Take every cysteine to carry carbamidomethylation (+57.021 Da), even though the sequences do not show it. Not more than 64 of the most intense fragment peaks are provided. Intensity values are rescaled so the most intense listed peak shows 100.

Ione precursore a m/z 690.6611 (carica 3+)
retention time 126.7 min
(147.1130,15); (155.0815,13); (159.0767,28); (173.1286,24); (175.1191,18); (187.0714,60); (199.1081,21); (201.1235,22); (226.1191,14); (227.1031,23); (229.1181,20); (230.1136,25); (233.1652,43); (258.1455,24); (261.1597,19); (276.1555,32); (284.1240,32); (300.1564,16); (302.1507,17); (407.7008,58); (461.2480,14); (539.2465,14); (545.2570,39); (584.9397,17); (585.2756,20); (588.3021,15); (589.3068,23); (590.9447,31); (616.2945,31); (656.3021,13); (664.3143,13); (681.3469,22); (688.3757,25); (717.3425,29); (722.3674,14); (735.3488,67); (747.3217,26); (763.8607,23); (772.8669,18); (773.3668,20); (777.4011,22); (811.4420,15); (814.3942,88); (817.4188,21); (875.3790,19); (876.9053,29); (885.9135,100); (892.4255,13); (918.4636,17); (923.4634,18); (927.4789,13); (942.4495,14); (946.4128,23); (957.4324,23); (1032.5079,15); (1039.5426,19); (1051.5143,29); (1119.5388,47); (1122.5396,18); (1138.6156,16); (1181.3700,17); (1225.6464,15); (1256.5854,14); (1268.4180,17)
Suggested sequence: GELPEGW[Oxidation]DKDLPTAGPDEK (favoured, 70%)
Observed mass: 2068.961 Da
Fragment annotation:
y16(2+)	885.9135
y8	814.3942
y13-H2O(2+)	735.3488
b2	187.0714
y8(2+)	407.7008
y5	545.2570
y2	276.1555
int PEG	284.1240
y16(3+)	590.9447
y6	616.2945
y7	717.3425
y16-H2O(2+)	876.9053
a2	159.0767
int TAG	230.1136
y2-H2O	258.1455
y14-H2O(2+)	763.8607
int PE	227.1031
int DL-CO	201.1235
int PT	199.1081
int DL	229.1181
y14(2+) 13C	773.3668
y14(2+)	772.8669
b3	300.1564
y1	147.1130
y17(2+)	942.4495
b11	1256.5854
int AGP	226.1191
int PTAGPD	539.2465
int GP	155.0815
y9	927.4789

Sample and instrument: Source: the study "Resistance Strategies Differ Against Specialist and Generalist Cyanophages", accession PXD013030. Sample details: organism: Synechococcus; treatment: cyanophage infection. Digestion: trypsin. Precursors were fragmented using HCD; instrument: Q Exactive.